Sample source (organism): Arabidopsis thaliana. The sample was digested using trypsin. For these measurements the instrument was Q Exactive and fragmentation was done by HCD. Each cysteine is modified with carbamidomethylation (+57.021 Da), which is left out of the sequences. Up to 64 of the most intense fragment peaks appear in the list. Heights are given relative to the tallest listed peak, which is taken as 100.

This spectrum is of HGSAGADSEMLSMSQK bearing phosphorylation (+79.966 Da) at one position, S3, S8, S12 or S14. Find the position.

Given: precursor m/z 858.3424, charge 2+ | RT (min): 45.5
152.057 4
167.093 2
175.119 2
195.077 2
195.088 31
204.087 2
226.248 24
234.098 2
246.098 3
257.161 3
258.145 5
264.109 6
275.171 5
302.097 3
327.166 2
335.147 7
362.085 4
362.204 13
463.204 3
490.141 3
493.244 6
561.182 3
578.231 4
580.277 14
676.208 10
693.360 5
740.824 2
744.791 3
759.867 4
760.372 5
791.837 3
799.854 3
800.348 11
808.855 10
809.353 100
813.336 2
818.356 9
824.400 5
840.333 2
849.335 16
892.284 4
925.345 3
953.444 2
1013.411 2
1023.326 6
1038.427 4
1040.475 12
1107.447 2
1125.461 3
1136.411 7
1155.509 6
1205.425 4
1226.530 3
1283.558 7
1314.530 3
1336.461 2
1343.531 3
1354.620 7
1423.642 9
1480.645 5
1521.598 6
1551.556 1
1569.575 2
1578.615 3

Supporting ion data: b7+ at 676.208, y9+ at 1040.475 and y12+ at 1283.558. Fit: S3, not S8. What is seen for y5+ at 580.277, b7+ at 676.208 and y9+ at 1040.475 fits S3 and does not fit S12. Localization to S3 is in line with y3+ at 362.204, y5+ at 580.277 and y9+ at 1040.475; localization to S14 is not. Position of the modification: S3. Written out: HGS(ph)AGADSEMLSMSQK.

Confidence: 99%
Peaks accounted for: {"a2+": 167.093, "b2+": 195.088, "y2-H2O+": 257.161, "y2-NH3+": 258.145, "b3-H3PO4+": 264.109, "y2+": 275.171, "b4-H3PO4+": 335.147, "b3+": 362.085, "y3+": 362.204, "b6-H3PO4+": 463.204, "b5+": 490.141, "y4+": 493.244, "b6+": 561.182, "b7-H3PO4+": 578.231, "y5+": 580.277, "b7+": 676.208, "y6+": 693.360, "y15-H3PO4++": 740.824, "parent-H3PO4++": 809.353, "y7+": 824.400, "parent-H2O++": 849.335, "b9+": 892.284, "b10-H3PO4+": 925.345, "y8+": 953.444, "b10+": 1023.326, "b11-H3PO4+": 1038.427, "y9+": 1040.475, "b12-H3PO4+": 1125.461, "b11+": 1136.411, "y10+": 1155.509, "b12-H2O+": 1205.425, "y11+": 1226.530, "y12+": 1283.558, "b13-H2O+": 1336.461, "b14-H3PO4+": 1343.531, "y15-H3PO4+": 1480.645, "y14+": 1521.598, "b15-H2O+": 1551.556, "b15+": 1569.575, "y15+": 1578.615}